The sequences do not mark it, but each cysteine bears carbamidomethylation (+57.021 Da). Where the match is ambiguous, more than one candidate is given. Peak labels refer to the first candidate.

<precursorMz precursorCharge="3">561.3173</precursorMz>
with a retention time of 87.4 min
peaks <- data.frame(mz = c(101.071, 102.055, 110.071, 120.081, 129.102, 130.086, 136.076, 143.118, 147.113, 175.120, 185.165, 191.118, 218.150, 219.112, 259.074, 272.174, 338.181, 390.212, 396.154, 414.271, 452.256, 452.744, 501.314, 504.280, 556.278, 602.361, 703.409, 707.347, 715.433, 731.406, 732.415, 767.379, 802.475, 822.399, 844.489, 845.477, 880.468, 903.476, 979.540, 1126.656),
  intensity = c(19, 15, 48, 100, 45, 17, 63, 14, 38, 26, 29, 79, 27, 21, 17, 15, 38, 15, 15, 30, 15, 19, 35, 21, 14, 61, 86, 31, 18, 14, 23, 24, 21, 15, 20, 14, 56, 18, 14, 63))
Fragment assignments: 110.071 Imm-H | 120.081 Imm-F | 175.120 y1 | 191.118 a2 | 219.112 b2 | 338.181 internal SLH | 501.314 y4 | 602.361 y5 | 703.409 y6 | 732.415 y14++ | 767.379 b8 | 802.475 y7 | 880.468 b9 | 979.540 b10 | 1126.656 y11
Proposed sequence: AFSLHPGGIVTTNLVR (prob. 0.99)
Modifications: none | Calculated monoisotopic mass: 1680.9311 Da | Mass error: -0.6 ppm | Bonds covered: 8 of 15 | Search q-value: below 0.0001 | Precursor neutral mass: 1680.930 Da

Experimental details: Proteins were proteolysed with trypsin. The instrument was Orbitrap Exploris 480, and the fragmentation method was HCD.